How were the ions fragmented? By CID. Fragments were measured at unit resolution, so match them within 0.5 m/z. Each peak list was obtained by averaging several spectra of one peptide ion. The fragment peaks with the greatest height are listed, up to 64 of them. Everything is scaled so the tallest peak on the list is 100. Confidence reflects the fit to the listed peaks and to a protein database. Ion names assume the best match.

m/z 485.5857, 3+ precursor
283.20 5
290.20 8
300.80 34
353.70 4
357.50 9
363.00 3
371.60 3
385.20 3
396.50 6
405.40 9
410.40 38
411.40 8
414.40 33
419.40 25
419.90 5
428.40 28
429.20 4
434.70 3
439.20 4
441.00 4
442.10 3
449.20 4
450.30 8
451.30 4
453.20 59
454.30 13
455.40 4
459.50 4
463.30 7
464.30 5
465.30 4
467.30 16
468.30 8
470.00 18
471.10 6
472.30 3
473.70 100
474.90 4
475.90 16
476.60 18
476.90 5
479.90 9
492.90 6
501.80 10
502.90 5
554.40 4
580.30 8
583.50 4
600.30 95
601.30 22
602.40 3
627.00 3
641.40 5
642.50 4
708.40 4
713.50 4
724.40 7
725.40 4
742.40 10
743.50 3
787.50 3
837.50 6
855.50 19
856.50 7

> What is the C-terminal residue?
That is arginine (R).

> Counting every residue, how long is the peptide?
The peptide has 12 residues.

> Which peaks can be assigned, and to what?
290.20  y2
453.20  y3
600.30  y4
300.80  y4(2+)
357.50  y5(2+)
554.40  b5
641.40  b6
742.40  b7
855.50  b8
428.40  b8(2+)
501.80  b9(2+)
724.40  b7-H2O
837.50  b8-H2O
419.40  b8-H2O(2+)
479.90  precursor-H2O(3+)
454.30  y3 isotope
601.30  y4 isotope
725.40  b7-H2O isotope
743.50  b7 isotope
856.50  b8 isotope

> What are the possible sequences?
FIHGVSTLFYDR
ID confidence: near certain
Next best: none

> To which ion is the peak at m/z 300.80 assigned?
The ion at m/z 300.80 is y4(2+), corresponding to the last 4 residues (FYDR), charge 2+.

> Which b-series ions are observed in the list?
b5, b6, b7, b8 and b9.